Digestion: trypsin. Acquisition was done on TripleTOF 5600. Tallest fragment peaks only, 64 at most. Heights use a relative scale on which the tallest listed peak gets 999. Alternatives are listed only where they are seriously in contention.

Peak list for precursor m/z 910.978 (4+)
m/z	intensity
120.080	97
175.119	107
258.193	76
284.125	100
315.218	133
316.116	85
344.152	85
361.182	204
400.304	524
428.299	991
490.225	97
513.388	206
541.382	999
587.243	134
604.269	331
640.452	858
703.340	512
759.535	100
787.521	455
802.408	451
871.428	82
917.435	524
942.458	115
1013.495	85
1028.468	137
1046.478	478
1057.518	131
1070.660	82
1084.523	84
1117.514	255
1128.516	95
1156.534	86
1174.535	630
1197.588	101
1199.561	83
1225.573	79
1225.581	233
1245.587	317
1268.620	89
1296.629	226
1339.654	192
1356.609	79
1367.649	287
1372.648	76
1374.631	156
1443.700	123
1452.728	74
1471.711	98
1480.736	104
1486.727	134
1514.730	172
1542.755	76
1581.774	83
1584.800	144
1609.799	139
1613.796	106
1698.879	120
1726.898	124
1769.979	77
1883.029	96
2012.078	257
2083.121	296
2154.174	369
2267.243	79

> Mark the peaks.
Imm-F 120.080, y1 175.119, b1 258.193, int. PAD 284.125, b2 315.218, int. ADE 316.116, y3-NH3 344.152, y3 361.182, a3 400.304, b3 428.299, y4 490.225, a4 513.388, b4 541.382, y5-NH3 587.243, y5 604.269, b5 640.452, y6 703.340, b6 787.521, y7 802.408, y8 917.435, y9-H2O 1028.468, y9 1046.478, y10 1117.514, y11-H2O 1156.534, y11 1174.535, y12 1245.587, y13-H2O 1356.609, y13 1374.631, b15 1769.979, b16 1883.029, b17 2012.078, b18 2083.121, b19 2154.174, b20 2267.243

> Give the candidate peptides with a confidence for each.
  [+144.1021]-LGLIVFPADADEDRILEAALEAGAEDVVNEGER (secure)

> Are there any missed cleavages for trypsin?
1 in total, after R14.

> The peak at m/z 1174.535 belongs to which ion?
The signal at m/z 1174.535 is annotated y11: the last 11 residues (GAEDVVNEGER), charge 1+.